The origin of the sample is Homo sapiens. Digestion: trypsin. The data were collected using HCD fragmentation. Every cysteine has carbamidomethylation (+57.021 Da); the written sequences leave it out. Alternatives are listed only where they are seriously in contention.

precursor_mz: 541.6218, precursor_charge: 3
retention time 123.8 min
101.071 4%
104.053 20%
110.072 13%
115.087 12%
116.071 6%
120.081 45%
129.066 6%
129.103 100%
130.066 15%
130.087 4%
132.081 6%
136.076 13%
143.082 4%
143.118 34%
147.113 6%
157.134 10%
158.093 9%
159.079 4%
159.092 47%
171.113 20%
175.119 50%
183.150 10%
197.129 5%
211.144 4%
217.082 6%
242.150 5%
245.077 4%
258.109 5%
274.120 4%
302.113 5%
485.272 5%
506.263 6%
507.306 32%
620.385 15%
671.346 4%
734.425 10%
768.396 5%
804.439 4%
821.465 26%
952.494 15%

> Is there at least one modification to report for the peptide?
Nope.

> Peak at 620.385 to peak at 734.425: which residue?
The interval measures 114.040 and matches asparagine (N), residue mass 114.043.

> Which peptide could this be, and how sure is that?
KVAADWMSNLGFKR
How sure: almost certain, 99%

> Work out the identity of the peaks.
imm M at 104.05, internal-AA-28 at 115.09, imm F at 120.08, internal-AA at 143.08, internal-VA-28 at 143.12, y1-17 at 158.09, imm W at 159.09, internal-VA at 171.11, y1 at 175.12, b2-17 at 211.14, internal-VAA at 242.15, internal-AAD at 258.11, internal-DW-28 at 274.12, internal-DW at 302.11, b5 at 485.27, y4 at 507.31, y5 at 620.39, b6 at 671.35, y6 at 734.43, y7-17 at 804.44, y7 at 821.47, y8 at 952.49

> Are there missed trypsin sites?
Cleavage was missed after K1 and K13, for a total of 2.

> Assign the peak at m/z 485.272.
Assignment for m/z 485.272: b5, i.e. the first 5 residues (KVAAD), charge 1+.

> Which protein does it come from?
Formin-like protein 1 (FMNL1, O95466), residues 99 to 112.

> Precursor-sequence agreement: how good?
Computed m/z 541.6206, giving +2.3 ppm error.